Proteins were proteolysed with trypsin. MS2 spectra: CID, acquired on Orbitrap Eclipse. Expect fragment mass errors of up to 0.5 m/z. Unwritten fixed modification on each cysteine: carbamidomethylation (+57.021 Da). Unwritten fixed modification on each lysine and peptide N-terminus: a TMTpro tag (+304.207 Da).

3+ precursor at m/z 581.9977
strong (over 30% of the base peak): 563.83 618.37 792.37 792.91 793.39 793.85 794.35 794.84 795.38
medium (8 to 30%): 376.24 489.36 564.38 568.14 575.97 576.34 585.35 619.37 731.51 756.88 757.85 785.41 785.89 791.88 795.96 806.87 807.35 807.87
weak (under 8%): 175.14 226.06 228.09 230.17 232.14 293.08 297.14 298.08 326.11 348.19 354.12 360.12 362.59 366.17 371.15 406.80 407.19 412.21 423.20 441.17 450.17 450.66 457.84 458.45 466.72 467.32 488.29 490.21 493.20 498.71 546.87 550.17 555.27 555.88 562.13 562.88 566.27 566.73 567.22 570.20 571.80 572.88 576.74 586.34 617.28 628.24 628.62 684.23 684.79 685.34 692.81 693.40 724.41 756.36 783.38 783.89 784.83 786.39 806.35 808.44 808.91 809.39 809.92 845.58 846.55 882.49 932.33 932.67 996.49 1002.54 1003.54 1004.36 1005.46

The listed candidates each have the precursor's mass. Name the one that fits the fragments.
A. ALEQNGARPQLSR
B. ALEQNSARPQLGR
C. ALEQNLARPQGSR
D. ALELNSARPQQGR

Chosen: D (ALELNSARPQQGR). Series b and y, matched ions: 11 for A, 11 for B, 8 for C and 23 for D.

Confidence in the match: 0.99
What each peak is: 232.14 = y2, 488.29 = y4, 585.35 = y5, 406.80 = y7++, 450.17 = y8++, 563.83 = y10++, 376.24 = b1, 489.36 = b2, 618.37 = b3, 731.51 = b4, 845.58 = b5, 1003.54 = b7, 756.88 = b11++, 785.41 = b12++, 576.34 = prec-H2O+++, 490.21 = b2 M+1, 586.34 = y5 M+1, 619.37 = b3 M+1, 846.55 = b5 M+1, 1004.36 = b7 M+1